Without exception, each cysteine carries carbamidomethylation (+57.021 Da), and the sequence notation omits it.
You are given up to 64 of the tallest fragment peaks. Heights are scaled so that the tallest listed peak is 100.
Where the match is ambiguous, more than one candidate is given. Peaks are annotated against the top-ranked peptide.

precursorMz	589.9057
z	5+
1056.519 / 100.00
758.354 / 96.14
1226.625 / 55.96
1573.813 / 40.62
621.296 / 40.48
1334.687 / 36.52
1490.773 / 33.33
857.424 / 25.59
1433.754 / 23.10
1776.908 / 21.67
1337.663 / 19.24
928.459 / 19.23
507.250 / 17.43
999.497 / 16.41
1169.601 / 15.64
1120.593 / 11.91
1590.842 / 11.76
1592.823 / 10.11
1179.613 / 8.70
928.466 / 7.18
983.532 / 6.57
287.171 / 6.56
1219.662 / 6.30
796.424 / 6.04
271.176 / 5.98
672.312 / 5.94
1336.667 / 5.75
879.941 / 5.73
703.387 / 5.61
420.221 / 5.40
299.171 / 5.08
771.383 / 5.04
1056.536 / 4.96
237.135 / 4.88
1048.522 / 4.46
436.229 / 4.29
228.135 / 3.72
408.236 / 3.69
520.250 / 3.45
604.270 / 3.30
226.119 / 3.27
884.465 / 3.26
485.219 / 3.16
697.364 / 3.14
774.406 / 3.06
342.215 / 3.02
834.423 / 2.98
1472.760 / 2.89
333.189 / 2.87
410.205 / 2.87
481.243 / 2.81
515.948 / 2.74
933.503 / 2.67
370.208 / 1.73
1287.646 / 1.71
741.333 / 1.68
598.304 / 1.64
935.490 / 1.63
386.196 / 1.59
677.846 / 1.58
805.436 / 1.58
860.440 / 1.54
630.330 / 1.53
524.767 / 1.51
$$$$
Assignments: int. PQ = 226.119; int. GLG = 228.135; int. VH = 237.135; b3 = 287.171; int. QGL = 299.171; y3 = 333.189; b7 2+ = 386.196; y4 = 420.221; int. PQCV = 485.219; y5 = 507.250; y11-NH3 2+ = 520.250; int. PQCVI = 598.304; y6-NH3 = 604.270; y6 = 621.296; b6 = 672.312; y14 2+ = 677.846; y7-NH3 = 741.333; y7 = 758.354; b7 = 771.383; b15 2+ = 796.424; y8 = 857.424; b16 2+ = 860.440; b8 = 884.465; y9 = 928.459; b9 = 983.532; y10 = 999.497; y11 = 1056.519; b10 = 1120.593; y12 = 1169.601; b11 = 1219.662; y13 = 1226.625; b12 = 1334.687; y14-H2O = 1336.667; y14-NH3 = 1337.663; b13 = 1433.754; b14-H2O = 1472.760; b14 = 1490.773; b15-H2O = 1573.813; b17 = 1776.908
Peptide: TGKPQCVIVHVDVGTQGLGAAVHNSSTGR (99%)
Elemental formula: C123H205N41O41S
Monoisotopic mass: 2944.4937 Da
Share of listed intensity explained: 86%
Neutral mass: 2944.492 Da
Order not fixed by the main ion series: T1-K3, P4-C6, T27-R29

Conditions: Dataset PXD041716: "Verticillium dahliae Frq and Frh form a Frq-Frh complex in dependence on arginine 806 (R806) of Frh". Sample species: Verticillium dahliae JR2. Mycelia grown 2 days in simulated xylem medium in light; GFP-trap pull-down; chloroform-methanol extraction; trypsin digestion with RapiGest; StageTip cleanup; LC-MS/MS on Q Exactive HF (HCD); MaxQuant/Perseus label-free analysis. The sample: strain: JR2; material: mycelium; medium: simulated xylem medium; time: 2 days; extract: GFP pull-down eluate. Protease: trypsin. Acquisition was done on Q Exactive HF. Charge deconvolution was applied to those fragments whose charge was readable.